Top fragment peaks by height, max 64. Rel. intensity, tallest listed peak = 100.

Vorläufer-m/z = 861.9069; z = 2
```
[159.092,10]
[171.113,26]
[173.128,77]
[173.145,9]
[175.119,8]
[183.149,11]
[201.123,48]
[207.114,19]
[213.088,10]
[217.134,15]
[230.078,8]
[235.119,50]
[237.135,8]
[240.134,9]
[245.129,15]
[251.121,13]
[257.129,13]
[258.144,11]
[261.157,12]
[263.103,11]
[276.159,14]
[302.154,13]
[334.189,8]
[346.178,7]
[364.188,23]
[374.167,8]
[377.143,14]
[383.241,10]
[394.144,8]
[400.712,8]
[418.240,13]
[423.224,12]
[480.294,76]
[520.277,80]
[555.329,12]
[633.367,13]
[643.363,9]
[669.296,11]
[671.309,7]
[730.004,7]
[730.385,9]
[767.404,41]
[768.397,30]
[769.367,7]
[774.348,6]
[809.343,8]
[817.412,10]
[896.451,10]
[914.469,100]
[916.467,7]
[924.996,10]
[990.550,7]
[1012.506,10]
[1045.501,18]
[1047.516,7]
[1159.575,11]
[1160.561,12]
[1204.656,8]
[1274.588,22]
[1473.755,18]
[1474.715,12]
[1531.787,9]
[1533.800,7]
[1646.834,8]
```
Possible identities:
- GLMFDNMPSSYPHVK (fairly confident, 90%)
Formula: C77H115N19O22S2 | Error: +5.0 ppm | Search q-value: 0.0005 | Protein match: Extra-cytoplasmic Solute Receptor (bug, Q1LH33) | Protein positions: 211-225 | Termini: one end was not made by the enzyme | Residues whose order the peaks leave open: G1-L2, H13-K15
Annotation: {"y3 +HVK": 383.241, "y4 +P": 480.294, "y5 +Y": 643.363, "y6 +S": 730.385, "y7 +S": 817.412, "y8 +P": 914.469, "y9 +M": 1045.501, "y10 +N": 1159.575, "y11 +D": 1274.588, "b2 +GL": 171.113, "b3 +M": 302.154, "b7": 809.343, "y8-H2O": 896.451, "int PHV": 334.189, "int FDN": 377.143, "int MFD": 394.144, "int PSSYPH": 669.296}

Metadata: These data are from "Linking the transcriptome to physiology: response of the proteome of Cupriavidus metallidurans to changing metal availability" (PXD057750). Derived from Cupriavidus metallidurans CH34. Sample details: medium: Tris-buffered mineral salt medium with sodium gluconate. The sample was digested using trypsin. Which instrument and fragmentation? Orbitrap Exploris 480 and HCD.